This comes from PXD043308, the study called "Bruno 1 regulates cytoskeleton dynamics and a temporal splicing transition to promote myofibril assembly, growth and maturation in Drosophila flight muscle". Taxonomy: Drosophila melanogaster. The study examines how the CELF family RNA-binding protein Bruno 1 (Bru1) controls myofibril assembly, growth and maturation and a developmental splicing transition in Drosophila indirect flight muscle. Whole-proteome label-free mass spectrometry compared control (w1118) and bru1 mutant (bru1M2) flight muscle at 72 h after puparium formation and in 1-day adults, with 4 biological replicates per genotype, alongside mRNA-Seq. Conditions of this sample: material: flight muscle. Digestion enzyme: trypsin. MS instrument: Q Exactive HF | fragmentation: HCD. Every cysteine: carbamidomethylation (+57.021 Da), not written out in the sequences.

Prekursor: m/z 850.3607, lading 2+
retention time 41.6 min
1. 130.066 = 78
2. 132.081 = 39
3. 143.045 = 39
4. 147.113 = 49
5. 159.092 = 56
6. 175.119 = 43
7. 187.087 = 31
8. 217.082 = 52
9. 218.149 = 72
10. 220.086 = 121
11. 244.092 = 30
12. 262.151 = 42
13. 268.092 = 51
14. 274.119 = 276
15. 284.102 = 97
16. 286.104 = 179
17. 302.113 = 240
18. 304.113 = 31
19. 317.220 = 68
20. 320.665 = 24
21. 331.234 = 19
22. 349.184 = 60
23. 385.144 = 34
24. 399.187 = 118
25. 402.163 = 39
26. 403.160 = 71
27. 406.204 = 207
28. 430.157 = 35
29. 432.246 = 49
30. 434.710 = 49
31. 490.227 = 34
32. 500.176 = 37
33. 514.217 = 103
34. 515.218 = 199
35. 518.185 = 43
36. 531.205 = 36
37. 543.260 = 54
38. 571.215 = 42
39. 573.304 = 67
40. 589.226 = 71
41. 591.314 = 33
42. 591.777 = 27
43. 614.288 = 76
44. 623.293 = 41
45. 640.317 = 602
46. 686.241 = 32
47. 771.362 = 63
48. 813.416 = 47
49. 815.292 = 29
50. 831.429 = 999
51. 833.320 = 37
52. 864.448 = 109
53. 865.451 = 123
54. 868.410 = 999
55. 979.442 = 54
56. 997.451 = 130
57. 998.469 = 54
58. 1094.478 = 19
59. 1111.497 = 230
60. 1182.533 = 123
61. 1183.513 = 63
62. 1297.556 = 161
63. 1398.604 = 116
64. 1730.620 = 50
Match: DWTDANEPMPHGSSR
Confidence: 0.99
Mods: none
Elemental formula: C70H102N22O26S
Theoretical neutral mass: 1698.7056 Da
Observed mass: 1698.707 Da
Order not shown by the fragments: D1-W2
Assignments: 159.092: imm. W, 175.119: y1, 217.082: internal TD, 244.092: internal NE, 262.151: y2, 274.119: a2, 284.102: b2-H2O, 302.113: b2, 349.184: y3, 402.163: internal TDAN, 403.160: b3, 406.204: y4, 430.157: internal DANE, 434.710: y8^2, 490.227: y9-H2O^2, 500.176: b4-H2O, 518.185: b4, 543.260: y5, 571.215: b5-H2O, 589.226: b5, 591.777: y11^2, 623.293: y6-NH3, 640.317: y6, 686.241: b6-NH3, 771.362: y7, 815.292: b7-NH3, 868.410: y8, 979.442: y9-H2O, 997.451: y9, 1094.478: y10-NH3, 1111.497: y10, 1182.533: y11, 1297.556: y12, 1398.604: y13